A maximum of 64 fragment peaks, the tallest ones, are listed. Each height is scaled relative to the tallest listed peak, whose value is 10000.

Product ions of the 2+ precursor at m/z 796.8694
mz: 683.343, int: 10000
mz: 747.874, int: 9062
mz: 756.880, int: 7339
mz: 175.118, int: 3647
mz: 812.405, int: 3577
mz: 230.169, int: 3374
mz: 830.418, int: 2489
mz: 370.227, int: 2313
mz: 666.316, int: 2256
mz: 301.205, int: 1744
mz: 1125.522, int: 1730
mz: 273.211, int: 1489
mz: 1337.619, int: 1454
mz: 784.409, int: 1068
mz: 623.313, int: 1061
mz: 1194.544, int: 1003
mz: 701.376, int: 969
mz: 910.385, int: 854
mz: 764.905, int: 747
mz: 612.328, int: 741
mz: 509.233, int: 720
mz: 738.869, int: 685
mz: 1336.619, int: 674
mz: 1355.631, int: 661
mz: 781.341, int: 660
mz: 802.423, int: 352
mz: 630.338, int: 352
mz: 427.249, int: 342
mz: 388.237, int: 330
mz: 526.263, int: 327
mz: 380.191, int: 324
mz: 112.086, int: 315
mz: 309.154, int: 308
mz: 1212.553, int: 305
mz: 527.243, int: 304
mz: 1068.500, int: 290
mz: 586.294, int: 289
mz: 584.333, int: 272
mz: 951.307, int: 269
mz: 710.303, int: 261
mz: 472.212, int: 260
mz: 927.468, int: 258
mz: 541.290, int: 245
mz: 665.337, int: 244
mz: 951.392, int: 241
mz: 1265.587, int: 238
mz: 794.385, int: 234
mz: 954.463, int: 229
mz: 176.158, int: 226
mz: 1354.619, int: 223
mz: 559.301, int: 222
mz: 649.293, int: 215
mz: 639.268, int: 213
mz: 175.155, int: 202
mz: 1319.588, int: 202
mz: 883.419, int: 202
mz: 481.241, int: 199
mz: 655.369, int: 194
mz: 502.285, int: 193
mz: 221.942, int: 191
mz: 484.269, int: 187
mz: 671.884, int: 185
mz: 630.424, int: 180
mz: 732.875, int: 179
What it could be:
* [TMT6plex]-AS[Phospho]GGGAAEPPNAER	almost certain
Error: +3.0 ppm; Cleavages seen: 9 of 13; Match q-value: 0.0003; Protein match: Uncharacterized protein (CHLRE_06g310400v5, A0A2K3DRS7); Protein positions: 87-100; Protein's organism: Chlamydomonas reinhardtii; Observed mass: 1591.724 Da
Ions assigned: {"imm R-NH3": 112.086, "y1": 175.118, "intact tag": 230.169, "a1": 273.211, "b1": 301.205, "internal PPN": 309.154, "b2-H3PO4": 370.227, "internal PPNA": 380.191, "b3-H3PO4": 427.249, "y4-NH3": 472.212, "b4-H3PO4": 484.269, "internal PPNAE": 509.233, "b5-H3PO4": 541.290, "y5": 586.294, "b6-H3PO4": 612.328, "b5": 639.268, "y6-H2O": 665.337, "y6-NH3": 666.316, "y6": 683.343, "b6": 710.303, "precursor-H3PO4^2": 747.874, "b7": 781.341, "b8-H3PO4": 812.405, "y8": 883.419, "b8": 910.385, "y9": 954.463, "y11": 1068.500, "y12": 1125.522, "y13-H3PO4": 1194.544}

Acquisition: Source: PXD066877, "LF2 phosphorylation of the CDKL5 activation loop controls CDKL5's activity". Species of origin: Chlamydomonas reinhardtii. Recorded for this sample: method: TMT 6-plex, Q Exactive Plus. The proteins were cleaved with trypsin. Fragmentation mode: HCD.